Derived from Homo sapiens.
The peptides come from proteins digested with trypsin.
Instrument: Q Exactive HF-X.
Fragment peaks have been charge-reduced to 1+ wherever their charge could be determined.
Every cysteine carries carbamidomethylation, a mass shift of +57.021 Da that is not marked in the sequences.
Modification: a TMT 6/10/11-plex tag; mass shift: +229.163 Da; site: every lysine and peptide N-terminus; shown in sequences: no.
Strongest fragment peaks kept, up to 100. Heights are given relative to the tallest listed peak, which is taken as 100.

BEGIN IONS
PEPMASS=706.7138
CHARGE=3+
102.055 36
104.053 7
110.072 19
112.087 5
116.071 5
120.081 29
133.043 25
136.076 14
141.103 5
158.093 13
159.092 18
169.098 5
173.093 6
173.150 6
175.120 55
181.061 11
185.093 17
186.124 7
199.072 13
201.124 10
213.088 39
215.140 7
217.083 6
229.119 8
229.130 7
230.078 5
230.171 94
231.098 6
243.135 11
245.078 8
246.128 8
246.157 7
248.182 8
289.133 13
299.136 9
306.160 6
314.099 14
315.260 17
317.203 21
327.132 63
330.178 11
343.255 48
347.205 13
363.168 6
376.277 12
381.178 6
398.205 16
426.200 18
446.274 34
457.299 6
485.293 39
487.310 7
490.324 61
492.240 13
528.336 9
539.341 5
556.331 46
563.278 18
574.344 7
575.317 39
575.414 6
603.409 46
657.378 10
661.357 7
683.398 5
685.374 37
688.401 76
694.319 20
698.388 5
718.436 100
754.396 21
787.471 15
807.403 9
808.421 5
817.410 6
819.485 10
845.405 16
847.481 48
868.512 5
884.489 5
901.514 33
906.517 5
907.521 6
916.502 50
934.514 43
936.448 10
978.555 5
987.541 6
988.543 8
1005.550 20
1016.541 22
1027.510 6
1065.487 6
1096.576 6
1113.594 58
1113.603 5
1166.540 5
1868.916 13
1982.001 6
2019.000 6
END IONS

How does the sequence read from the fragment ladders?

Charge 3+ and m/z 706.7138 put the neutral mass of the precursor at 2117.120 Da.

Stepping through the y ions from the C-terminus, beginning from water plus a proton (19.018):
y1 175.120: +156.102 = R
y2 246.157: +71.037 = A
y3 347.205: +101.048 = T
y4 446.274: +99.069 = V
y5 575.317: +129.043 = E
y6 688.401: +113.084 = L/I
y7 787.471: +99.070 = V
y8 901.514: +114.043 = N
y9 1016.541: +115.027 = D
y10 1113.594: +97.053 = P
How far from the last y ion to MH+? 1004.53 = an unresolved gap

Start at 1.007 (a proton) and follow the b series from the N-terminus:
b1 343.255: +342.248 = L/I with the terminal +229.16
b2 490.324: +147.069 = F
b3 603.409: +113.085 = L/I
b4 718.436: +115.027 = D
b5 847.481: +129.045 = E
b6 934.514: +87.033 = S
b7 1005.550: +71.036 = A

Match = IFLDESAPDNVLEVTAR, mass (calc.) = 2117.121 Da. These steps cannot tell L from I.

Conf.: almost certain, 99%
Ions assigned:
175.120 → y1+
246.157 → y2+
347.205 → y3+
446.274 → y4+
575.317 → y5+
688.401 → y6+
787.471 → y7+
901.514 → y8+
1016.541 → y9+
1113.594 → y10+
343.255 → b1+
490.324 → b2+
603.409 → b3+
718.436 → b4+
847.481 → b5+
934.514 → b6+
1005.550 → b7+
158.093 → y1-NH3+
229.130 → y2-NH3+
330.178 → y3-NH3+
884.489 → y8-NH3+
1096.576 → y10-NH3+
916.502 → b6-H2O+
987.541 → b7-H2O+
315.260 → a1+
575.414 → a3+
819.485 → a5+
906.517 → a6+
141.103 → internal AP-CO
169.098 → internal AP
173.093 → internal TA
185.093 → internal PD-CO
199.072 → internal ES-H2O
201.124 → internal VT
213.088 → internal PD
215.140 → internal LE-CO
217.083 → internal ES
229.119 → internal LD
230.078 → internal DN
243.135 → internal LE
245.078 → internal DE
327.132 → internal PDN
426.200 → internal PDNV
102.055 → imm. E
112.087 → imm. R-NH3
120.081 → imm. F
230.171 → whole tag